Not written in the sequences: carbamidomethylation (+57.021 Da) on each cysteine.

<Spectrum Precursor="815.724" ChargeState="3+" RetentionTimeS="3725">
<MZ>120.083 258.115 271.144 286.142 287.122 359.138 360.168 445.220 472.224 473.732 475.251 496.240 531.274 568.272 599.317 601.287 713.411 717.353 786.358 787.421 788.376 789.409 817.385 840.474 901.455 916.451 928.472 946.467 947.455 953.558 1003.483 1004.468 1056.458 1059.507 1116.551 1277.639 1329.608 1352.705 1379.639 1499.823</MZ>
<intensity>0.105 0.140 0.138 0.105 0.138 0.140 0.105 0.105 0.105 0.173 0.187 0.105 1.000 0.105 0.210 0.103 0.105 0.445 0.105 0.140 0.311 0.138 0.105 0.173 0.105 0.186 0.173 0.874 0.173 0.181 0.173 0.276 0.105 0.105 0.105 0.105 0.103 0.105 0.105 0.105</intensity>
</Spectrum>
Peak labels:
mz,ion
531.274,y5
717.353,y6 +W
788.376,y7 +A
916.451,y8 +Q
1003.483,y9 +S
1116.551,y10 +I
271.144,b3 +GNV
1329.608,b14
360.168,y3-17
496.240,b5-17
Peptide: GNVLEGGDVSGALCISQAWPGMAR (65%); alternatively GNVLEGGDVSGALCLSQAWPGMAR (20%)

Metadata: Protein cleavage by trypsin.